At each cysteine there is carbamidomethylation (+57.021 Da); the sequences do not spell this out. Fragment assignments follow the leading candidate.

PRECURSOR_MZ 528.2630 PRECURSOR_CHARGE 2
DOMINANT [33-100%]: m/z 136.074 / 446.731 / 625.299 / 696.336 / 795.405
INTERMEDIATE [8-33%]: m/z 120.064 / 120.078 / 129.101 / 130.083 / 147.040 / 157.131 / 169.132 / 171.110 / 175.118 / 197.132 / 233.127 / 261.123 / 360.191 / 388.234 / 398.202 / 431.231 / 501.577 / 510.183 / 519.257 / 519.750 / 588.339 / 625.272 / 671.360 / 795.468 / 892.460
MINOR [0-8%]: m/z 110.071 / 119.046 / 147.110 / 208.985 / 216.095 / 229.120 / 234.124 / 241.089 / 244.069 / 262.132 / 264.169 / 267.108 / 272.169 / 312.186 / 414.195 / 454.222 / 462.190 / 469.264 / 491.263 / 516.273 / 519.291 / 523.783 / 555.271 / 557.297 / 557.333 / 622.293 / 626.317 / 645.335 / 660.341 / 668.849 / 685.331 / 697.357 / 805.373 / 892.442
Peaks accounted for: 120.08 (Imm-F), 136.07 (Imm-Y), 175.12 (y1), 233.13 (a2), 261.12 (b2), 360.19 (b3), 398.20 (y7(2+)), 431.23 (b4), 446.73 (y8(2+)), 519.26 (prec-H2O(2+)), 519.75 (prec-NH3(2+)), 625.30 (y5), 696.34 (y6), 795.41 (y7), 892.46 (y8)
Candidates:
1. YPVASFTDR 99%
PTMs: none
Calculated monoisotopic mass: 1054.5084 Da
Precursor error: +2.9 ppm
Intensity explained: 55%
Cleavages seen: 5 of 8
Neutral mass: 1054.511 Da
Order not shown by the fragments: S5-D8

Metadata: Enzyme used for proteolysis: trypsin. Frag. method: HCD.